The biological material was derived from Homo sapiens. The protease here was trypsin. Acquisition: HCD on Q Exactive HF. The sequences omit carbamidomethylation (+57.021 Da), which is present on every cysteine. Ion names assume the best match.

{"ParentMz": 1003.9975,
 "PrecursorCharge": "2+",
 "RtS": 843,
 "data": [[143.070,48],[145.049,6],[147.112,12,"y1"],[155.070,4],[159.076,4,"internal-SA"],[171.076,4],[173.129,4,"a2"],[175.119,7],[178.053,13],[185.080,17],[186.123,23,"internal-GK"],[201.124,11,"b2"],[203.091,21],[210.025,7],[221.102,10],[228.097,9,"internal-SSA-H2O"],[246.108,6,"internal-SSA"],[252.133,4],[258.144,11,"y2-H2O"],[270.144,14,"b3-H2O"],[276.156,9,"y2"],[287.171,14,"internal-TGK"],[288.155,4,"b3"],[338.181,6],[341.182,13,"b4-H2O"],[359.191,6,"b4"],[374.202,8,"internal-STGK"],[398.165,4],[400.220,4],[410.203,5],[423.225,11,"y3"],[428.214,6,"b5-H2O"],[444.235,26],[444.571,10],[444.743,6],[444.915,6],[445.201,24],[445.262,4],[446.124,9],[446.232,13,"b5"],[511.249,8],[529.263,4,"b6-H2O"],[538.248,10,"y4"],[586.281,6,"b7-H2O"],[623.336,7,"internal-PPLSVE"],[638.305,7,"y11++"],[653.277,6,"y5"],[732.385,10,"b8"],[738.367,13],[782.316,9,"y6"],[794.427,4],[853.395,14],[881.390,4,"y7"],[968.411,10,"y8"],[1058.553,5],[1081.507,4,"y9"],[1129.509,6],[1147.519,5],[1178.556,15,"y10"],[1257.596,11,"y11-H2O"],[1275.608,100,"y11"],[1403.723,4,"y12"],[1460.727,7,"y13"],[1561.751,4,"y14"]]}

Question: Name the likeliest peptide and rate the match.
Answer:
1. LSSASTGKPPLSVEDDFEK: 99%

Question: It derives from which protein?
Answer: Zinc finger CCCH domain-containing protein 11A (ZC3H11A, O75152), residues 757 to 775; the same sequence is also encoded elsewhere (other genes: 2).

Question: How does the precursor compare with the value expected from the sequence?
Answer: The calculated value is m/z 1003.9995, and the resulting error is -2.0 ppm.

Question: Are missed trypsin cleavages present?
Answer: None.